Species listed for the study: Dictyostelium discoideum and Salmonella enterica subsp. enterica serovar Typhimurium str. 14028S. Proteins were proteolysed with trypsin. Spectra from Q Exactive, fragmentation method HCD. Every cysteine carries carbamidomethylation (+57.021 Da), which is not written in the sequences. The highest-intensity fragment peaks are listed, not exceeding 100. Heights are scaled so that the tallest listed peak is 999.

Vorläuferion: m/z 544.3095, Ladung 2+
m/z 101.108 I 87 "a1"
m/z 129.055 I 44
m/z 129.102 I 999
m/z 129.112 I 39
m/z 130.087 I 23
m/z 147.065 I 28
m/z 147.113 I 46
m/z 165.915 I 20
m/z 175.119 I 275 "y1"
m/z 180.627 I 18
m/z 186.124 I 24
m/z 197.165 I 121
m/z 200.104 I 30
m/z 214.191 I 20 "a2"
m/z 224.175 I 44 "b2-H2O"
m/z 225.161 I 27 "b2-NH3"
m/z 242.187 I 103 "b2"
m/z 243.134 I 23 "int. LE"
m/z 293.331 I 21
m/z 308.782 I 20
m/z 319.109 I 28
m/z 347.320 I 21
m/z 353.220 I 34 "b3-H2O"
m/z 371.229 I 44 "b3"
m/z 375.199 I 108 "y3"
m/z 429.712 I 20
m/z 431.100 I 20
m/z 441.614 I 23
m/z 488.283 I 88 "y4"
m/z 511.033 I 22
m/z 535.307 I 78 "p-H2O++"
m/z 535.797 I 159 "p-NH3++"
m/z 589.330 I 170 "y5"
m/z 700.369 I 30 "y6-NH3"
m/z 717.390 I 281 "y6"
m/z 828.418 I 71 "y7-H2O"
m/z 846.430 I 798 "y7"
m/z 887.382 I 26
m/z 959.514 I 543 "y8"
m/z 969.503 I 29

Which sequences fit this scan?
KLEQTLAER (very high)

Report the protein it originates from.
Myosin-2 heavy chain (mhcA, P08799, Dictyostelium discoideum), residues 1621 to 1629.